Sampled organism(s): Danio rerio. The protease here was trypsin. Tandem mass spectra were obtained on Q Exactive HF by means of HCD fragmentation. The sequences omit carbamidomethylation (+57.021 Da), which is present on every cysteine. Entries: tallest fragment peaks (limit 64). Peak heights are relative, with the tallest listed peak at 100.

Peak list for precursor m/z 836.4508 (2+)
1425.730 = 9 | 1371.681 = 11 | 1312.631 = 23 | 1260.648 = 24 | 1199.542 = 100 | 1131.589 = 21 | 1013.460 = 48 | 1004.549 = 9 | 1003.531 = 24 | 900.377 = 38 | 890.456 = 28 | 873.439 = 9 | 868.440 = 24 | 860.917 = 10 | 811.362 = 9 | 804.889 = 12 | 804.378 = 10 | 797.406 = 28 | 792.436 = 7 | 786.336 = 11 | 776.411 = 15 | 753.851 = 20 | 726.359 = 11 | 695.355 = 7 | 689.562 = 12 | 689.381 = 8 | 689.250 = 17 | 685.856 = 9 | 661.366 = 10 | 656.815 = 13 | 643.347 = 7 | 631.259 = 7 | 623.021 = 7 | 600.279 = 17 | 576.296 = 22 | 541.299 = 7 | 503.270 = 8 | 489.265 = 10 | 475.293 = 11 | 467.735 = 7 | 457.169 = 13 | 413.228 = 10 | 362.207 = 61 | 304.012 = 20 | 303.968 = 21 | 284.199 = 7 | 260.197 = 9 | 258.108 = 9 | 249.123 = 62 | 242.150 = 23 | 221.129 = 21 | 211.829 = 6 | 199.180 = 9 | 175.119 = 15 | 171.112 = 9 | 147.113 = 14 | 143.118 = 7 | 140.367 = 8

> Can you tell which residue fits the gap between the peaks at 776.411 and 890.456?
Spacing 114.045 -> asparagine (N), residue mass 114.043.

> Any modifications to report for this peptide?
No.

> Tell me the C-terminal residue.
Lysine (K)

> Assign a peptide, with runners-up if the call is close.
GLIQEQLNSLSNDIK
Reliability: 99%
Competing matches: none found

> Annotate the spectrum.
147.11 -> y1+; 260.20 -> y2+; 489.27 -> y4+; 576.30 -> y5+; 689.38 -> y6+; 776.41 -> y7+; 890.46 -> y8+; 1003.53 -> y9+; 1131.59 -> y10+; 1260.65 -> y11+; 171.11 -> b2+; 284.20 -> b3+; 541.30 -> b5+; 873.44 -> y8-NH3+; 1371.68 -> y12-NH3+; 685.86 -> y12-H2O++; 143.12 -> a2+
Further peaks fit a co-eluting peptide: TFLIWINEEDHTR (2+, m/z 837.42): 175.12 -> y1+; 249.12 -> b2+; 362.21 -> b3+; 413.23 -> y3+; 475.29 -> b4+; 661.37 -> b5+; 786.34 -> y6+; 900.38 -> y7+; 1013.46 -> y8+; 1199.54 -> y9+; 1312.63 -> y10+